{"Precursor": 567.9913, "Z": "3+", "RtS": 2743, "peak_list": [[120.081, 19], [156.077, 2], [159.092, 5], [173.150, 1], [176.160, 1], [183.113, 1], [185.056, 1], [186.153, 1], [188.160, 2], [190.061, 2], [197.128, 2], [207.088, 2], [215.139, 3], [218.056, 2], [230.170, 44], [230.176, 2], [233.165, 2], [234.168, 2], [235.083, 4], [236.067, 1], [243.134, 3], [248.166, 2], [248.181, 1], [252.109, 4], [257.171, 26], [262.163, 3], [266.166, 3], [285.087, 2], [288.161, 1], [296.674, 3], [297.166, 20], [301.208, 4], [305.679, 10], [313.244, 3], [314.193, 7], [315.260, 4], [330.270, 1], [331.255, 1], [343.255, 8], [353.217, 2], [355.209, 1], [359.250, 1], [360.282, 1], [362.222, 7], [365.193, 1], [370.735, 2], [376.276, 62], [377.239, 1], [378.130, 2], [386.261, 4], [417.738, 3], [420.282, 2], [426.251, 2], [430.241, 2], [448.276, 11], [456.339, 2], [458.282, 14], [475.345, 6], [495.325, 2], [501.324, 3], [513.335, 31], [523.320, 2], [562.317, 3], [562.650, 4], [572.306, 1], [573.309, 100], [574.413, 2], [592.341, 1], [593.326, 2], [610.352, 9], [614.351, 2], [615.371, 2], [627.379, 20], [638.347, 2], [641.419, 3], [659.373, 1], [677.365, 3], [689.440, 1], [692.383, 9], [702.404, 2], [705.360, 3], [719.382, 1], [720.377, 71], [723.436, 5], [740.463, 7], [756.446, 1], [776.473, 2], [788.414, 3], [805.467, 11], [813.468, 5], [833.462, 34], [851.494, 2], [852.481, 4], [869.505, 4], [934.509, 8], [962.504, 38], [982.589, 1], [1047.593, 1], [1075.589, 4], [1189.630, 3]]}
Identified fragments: 376.276 y1, 513.335 y2, 257.171 y2++, 627.379 y3, 314.193 y3++, 740.463 y4, 370.735 y4++, 869.505 y5, 982.589 y6, 343.255 b1, 458.282 b2, 573.309 b3, 720.377 b4, 833.462 b5, 962.504 b6, 1075.589 b7, 1189.630 b8, 359.250 y1-NH3, 495.325 y2-H2O, 610.352 y3-NH3, 305.679 y3-NH3++, 723.436 y4-NH3, 362.222 y4-NH3++, 851.494 y5-H2O, 852.481 y5-NH3, 426.251 y5-H2O++, 315.260 a1, 692.383 a4, 805.467 a5, 934.509 a6, 1047.593 a7, 562.317 precursor-NH3+++, 215.139 internal LE-CO, 243.134 internal LE, 252.109 internal NH, 365.193 internal LNH, 378.130 internal DDF, 120.081 imm. F, 230.170 intact tag, 562.650 precursor-NH3+++ M+1
Best match: [+229.1629]-LDDFLELNHK[+229.1629]
Estimated confidence: 99%
PTMs: a TMT 6/10/11-plex tag on the N-terminus and a TMT 6/10/11-plex tag on K10
Calculated mass: 1700.9503 Da
Precursor mass error: +1.0 ppm
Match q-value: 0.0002
Protein: Ubiquitin-like domain-containing CTD phosphatase 1 (Ublcp1, Q5FWT7)
Location: 297-306
Species: Rattus norvegicus
Order not fixed by the main ion series: none

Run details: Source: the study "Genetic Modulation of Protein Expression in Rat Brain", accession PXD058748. The sample material stems from Rattus norvegicus. Recorded for this sample: material: whole brain. Digestion enzyme: trypsin. Acquisition details: instrument Orbitrap Fusion, fragmentation HCD.